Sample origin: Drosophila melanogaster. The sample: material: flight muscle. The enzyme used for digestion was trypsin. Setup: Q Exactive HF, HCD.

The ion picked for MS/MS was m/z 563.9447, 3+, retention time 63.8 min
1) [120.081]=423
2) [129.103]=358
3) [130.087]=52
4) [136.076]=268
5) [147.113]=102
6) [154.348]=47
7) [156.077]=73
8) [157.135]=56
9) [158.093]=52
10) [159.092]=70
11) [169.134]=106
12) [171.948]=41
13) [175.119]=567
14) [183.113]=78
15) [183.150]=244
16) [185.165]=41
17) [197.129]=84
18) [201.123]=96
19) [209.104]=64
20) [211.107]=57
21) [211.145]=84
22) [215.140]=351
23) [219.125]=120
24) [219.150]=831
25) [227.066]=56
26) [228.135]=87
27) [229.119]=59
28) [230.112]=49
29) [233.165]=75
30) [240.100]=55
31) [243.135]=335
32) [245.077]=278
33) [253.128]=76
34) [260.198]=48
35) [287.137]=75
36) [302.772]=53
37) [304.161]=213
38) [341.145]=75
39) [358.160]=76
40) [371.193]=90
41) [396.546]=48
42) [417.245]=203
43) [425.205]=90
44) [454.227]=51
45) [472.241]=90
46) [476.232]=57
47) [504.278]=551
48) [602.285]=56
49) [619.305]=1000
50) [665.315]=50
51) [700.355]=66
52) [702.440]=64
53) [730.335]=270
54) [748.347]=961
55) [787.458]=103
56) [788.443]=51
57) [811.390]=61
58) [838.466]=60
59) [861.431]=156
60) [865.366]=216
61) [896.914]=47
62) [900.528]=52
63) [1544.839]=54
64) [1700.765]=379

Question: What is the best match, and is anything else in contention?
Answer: LEQTLDELEDSLER
Reliability: 0.99

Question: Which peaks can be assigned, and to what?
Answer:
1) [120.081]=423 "none"
2) [129.103]=358 "none"
3) [130.087]=52 "none"
4) [136.076]=268 "none"
5) [147.113]=102 "none"
6) [154.348]=47 "none"
7) [156.077]=73 "none"
8) [157.135]=56 "none"
9) [158.093]=52 "y1-17"
10) [159.092]=70 "none"
11) [169.134]=106 "none"
12) [171.948]=41 "none"
13) [175.119]=567 "y1"
14) [183.113]=78 "internal SL-18"
15) [183.150]=244 "none"
16) [185.165]=41 "none"
17) [197.129]=84 "none"
18) [201.123]=96 "internal SL"
19) [209.104]=64 "none"
20) [211.107]=57 "none"
21) [211.145]=84 "none"
22) [215.140]=351 "a2"
23) [219.125]=120 "none"
24) [219.150]=831 "none"
25) [227.066]=56 "internal DE-18"
26) [228.135]=87 "none"
27) [229.119]=59 "internal LD"
28) [230.112]=49 "internal QT"
29) [233.165]=75 "none"
30) [240.100]=55 "none"
31) [243.135]=335 "b2"
32) [245.077]=278 "internal DE"
33) [253.128]=76 "none"
34) [260.198]=48 "none"
35) [287.137]=75 "y2-17"
36) [302.772]=53 "none"
37) [304.161]=213 "y2"
38) [341.145]=75 "none"
39) [358.160]=76 "internal LDE"
40) [371.193]=90 "b3"
41) [396.546]=48 "none"
42) [417.245]=203 "y3"
43) [425.205]=90 "none"
44) [454.227]=51 "b4-18"
45) [472.241]=90 "b4"
46) [476.232]=57 "none"
47) [504.278]=551 "y4"
48) [602.285]=56 "y5-17"
49) [619.305]=1000 "y5"
50) [665.315]=50 "none"
51) [700.355]=66 "b6"
52) [702.440]=64 "none"
53) [730.335]=270 "y6-18"
54) [748.347]=961 "y6"
55) [787.458]=103 "none"
56) [788.443]=51 "none"
57) [811.390]=61 "b7-18"
58) [838.466]=60 "none"
59) [861.431]=156 "y7"
60) [865.366]=216 "none"
61) [896.914]=47 "none"
62) [900.528]=52 "none"
63) [1544.839]=54 "none"
64) [1700.765]=379 "none"

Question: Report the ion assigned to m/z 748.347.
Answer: The ion y6 gives the peak at m/z 748.347; it corresponds to the last 6 residues (EDSLER), charge 1+.